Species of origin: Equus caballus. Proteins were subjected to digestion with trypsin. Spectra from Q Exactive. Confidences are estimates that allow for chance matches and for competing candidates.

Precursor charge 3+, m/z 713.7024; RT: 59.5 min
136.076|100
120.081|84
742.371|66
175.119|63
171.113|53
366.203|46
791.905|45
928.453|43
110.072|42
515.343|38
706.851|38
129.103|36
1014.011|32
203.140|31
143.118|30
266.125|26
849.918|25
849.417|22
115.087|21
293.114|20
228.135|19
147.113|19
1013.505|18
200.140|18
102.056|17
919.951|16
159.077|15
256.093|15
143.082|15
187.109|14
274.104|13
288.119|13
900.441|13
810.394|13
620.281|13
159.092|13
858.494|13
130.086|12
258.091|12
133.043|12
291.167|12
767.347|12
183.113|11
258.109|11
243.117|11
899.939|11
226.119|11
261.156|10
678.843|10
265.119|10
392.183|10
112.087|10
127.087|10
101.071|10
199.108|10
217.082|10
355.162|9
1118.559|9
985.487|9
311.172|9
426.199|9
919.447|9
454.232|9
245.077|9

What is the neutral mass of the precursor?
Using (m/z − 1.00728) × 3, the mass is 2138.085 Da.

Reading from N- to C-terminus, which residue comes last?
Arginine [R].

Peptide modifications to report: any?
No.

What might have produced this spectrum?
IGLGTDVAGGYSSSMLDAIRR
P(correct): 99%

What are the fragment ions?
112.087  immonium R-NH3
136.076  immonium Y
143.118  a2
159.077  internal-GT
171.113  b2
175.119  y1
217.082  internal-TD
228.135  internal-GLG
256.093  internal-GTD-H2O
274.104  internal-GTD
515.343  y4
706.851  y13++
742.371  y14++
791.905  y15++
849.417  y16++
849.918  y16++ isotope
899.939  y17++
900.441  y17++ isotope
919.447  y18-H2O++
919.951  y18-H2O++ isotope
928.453  y18++
1013.505  y20++
1014.011  y20++ isotope
1118.559  y10-NH3

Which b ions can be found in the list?
b2.

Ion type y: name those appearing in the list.
y1, y4, y13, y14, y15, y16, y17, y18 and y20.